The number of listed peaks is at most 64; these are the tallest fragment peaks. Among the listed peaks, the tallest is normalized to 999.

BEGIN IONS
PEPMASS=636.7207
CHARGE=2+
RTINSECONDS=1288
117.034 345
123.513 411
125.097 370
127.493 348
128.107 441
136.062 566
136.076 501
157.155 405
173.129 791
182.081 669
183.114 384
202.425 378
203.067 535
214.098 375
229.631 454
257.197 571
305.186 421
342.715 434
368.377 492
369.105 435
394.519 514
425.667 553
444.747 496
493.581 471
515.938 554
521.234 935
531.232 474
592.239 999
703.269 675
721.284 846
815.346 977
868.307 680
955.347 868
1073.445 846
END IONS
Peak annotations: imm Y = 136.076, y1 = 182.081, b2 = 203.067, y5 = 592.239, y6-18 = 703.269, y6 = 721.284, y7 = 868.307, y8 = 955.347
Candidate: DSDSM(+15.99)EDTGHY
Conf.: near certain
Mods: oxidation on M5 | Chemical formula: C49H69N13O25S | Calculated monoisotopic mass: 1271.4248 Da | Explained intensity: 30% | Cleavages seen: 6 of 10 | Protein: DDB1- and CUL4-associated factor 8 (DCAF8, Q5TAQ9) | Species: Homo sapiens | Measured neutral mass: 1271.427 Da | Order not fixed by the main ion series: D1-S2, D7-H10

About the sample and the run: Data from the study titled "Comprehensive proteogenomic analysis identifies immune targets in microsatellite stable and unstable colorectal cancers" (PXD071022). Taxonomy: Homo sapiens. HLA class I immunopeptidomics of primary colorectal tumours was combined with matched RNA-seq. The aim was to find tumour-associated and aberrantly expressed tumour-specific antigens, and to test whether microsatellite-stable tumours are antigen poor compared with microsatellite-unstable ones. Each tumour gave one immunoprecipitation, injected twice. Recorded for this sample: material: primary tumor tissue (rectum); clinical group: rectum adenocarcinoma; extract: HLA class I peptides (W6/32 immunoprecipitation). The peptides under study were measured in the absence of a protease digestion step. Analysis was carried out on Orbitrap Ascend.